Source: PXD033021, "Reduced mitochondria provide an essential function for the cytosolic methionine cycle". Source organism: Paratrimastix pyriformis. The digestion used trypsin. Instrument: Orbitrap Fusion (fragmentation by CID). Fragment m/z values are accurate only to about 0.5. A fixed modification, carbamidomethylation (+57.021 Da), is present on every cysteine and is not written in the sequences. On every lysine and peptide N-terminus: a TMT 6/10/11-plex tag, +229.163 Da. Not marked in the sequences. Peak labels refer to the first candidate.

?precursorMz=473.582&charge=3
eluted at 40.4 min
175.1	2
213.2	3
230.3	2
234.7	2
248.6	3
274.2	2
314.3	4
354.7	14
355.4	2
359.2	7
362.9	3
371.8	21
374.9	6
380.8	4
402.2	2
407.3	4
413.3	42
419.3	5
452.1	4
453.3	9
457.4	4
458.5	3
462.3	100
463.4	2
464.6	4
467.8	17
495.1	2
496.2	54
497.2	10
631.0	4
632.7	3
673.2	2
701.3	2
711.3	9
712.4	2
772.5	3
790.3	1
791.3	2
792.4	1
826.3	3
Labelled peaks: 711.3 is y4, 826.3 is y5 +D, 462.3 is y6(2+) +P, 359.2 is b1 +E, 496.2 is b2 +H, 248.6 is b2(2+), 354.7 is b4(2+) +PD, 453.3 is y6-18(2+), 413.3 is b7(3+) or y5(2+), 467.8 is prec-18(3+), 497.2 is b2 isotope, 712.4 is y4 isotope
Candidates, best first:
- EHPDGKDY (90%)
Calculated mass: 1417.7243 Da
Bonds covered: 4 of 7
Cleavage: one end was not made by the enzyme
Order not shown by the fragments: G5-Y8